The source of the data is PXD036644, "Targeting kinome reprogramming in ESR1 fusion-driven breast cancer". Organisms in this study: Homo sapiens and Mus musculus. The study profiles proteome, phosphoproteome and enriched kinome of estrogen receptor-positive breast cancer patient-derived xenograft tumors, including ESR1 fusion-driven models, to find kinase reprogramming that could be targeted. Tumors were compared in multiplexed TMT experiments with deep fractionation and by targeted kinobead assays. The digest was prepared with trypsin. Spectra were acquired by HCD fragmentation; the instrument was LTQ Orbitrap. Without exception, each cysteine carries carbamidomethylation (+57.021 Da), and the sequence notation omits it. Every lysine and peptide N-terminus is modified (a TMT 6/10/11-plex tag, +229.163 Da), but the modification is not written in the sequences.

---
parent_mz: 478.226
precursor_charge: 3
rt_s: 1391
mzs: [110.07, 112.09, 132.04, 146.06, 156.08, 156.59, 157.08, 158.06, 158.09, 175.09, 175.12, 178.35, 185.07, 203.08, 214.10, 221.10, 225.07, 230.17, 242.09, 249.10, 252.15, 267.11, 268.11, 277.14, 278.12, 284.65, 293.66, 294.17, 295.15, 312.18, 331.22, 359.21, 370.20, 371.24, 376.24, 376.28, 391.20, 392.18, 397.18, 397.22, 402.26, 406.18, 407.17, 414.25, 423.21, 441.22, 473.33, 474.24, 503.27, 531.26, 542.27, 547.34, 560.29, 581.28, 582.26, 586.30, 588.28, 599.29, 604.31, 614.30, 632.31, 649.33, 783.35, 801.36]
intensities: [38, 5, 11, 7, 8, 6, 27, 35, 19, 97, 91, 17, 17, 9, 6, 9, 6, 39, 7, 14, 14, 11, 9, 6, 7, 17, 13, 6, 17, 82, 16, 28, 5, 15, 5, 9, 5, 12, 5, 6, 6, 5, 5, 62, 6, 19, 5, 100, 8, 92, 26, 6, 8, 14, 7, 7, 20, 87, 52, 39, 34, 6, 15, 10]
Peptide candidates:
1) EDGTW(ox)GTEHR, good, 90%
Modified residues: oxidation on W5
Monoisotopic mass: 1431.6582 Da
Cleavages seen: 9 of 9
Organism: Mus musculus
Residues the ladder does not order: none
Interpreted peaks: 110.07 immonium H, 112.09 immonium R-NH3, 156.59 y2++, 158.09 y1-NH3, 175.12 y1, 230.17 whole tag, 249.10 int. EH-H2O, 267.11 int. EH, 294.17 y2-H2O, 295.15 y2-NH3, 312.18 y2, 331.22 a1, 359.21 b1, 392.18 y6-H2O++, 423.21 y3-H2O, 441.22 y3, 474.24 b2, 503.27 a3, 531.26 b3, 542.27 y4, 581.28 y5-H2O, 582.26 y5-NH3, 599.29 y5, 604.31 a4, 614.30 b4-H2O, 632.31 b4, 783.35 y6-H2O, 801.36 y6